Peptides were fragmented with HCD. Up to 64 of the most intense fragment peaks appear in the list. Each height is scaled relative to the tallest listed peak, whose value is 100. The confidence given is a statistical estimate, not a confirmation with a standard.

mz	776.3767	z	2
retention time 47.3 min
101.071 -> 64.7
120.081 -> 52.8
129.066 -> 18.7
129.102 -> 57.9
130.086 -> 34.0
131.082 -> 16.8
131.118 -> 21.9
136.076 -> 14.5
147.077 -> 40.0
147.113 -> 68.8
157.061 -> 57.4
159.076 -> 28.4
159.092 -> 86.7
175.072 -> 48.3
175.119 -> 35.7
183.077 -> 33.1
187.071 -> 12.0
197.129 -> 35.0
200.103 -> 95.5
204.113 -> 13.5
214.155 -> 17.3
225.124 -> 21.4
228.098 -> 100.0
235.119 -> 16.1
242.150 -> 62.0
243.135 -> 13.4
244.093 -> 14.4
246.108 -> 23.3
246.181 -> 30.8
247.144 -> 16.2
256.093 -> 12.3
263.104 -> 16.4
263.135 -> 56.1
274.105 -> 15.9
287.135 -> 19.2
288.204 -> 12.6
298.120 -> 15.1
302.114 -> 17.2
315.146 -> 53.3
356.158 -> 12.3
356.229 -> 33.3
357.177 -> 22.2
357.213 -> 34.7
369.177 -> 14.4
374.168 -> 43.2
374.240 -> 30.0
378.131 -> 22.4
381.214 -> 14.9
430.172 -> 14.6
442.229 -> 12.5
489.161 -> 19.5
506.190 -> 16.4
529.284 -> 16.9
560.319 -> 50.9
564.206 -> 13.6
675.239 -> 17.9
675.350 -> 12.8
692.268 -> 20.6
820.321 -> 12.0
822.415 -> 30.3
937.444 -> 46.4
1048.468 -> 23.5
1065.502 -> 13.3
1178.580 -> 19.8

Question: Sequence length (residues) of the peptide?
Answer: Residues: 13.

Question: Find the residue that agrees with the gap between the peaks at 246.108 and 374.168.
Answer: The gap is 128.060, which matches glutamine (Q), residue mass 128.059.

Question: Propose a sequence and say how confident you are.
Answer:
1) SSAQLQDFDWQVK, 99%

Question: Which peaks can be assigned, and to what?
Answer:
| m/z | ion |
|---|---|
| 101.071 | imm Q |
| 120.081 | imm F |
| 129.102 | y1-H2O |
| 130.086 | y1-NH3 |
| 131.082 | internal SA-CO |
| 147.077 | a2 |
| 147.113 | y1 |
| 157.061 | b2-H2O |
| 159.076 | internal SA |
| 159.092 | imm W |
| 175.072 | b2 |
| 200.103 | internal AQ |
| 214.155 | internal QL-CO |
| 228.098 | b3-H2O |
| 242.150 | internal QL |
| 244.093 | internal QD |
| 246.108 | b3 |
| 246.181 | y2 |
| 263.104 | internal DF |
| 287.135 | internal SAQ |
| 302.114 | internal DW |
| 315.146 | internal WQ |
| 356.158 | b4-H2O |
| 356.229 | y3-H2O |
| 357.177 | internal LQD |
| 357.213 | y3-NH3 |
| 374.168 | b4 |
| 374.240 | y3 |
| 378.131 | internal DFD |
| 430.172 | internal DWQ |
| 506.190 | internal QDFD |
| 560.319 | y4 |
| 564.206 | internal DFDW |
| 675.350 | y5 |
| 822.415 | y6 |
| 937.444 | y7 |
| 1048.468 | y8-NH3 |
| 1065.502 | y8 |
| 1178.580 | y9 |

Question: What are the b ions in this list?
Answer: b2, b3 and b4.

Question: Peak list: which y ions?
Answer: y1, y2, y3, y4, y5, y6, y7, y8 and y9.

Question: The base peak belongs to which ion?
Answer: The peak at m/z 228.098 is the ion b3-H2O, which here means the first 3 residues (SSA), charge 1+ after loss of water.

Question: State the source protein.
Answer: COMM domain-containing protein 8 (COMMD8, Q9NX08), residues 113 to 125.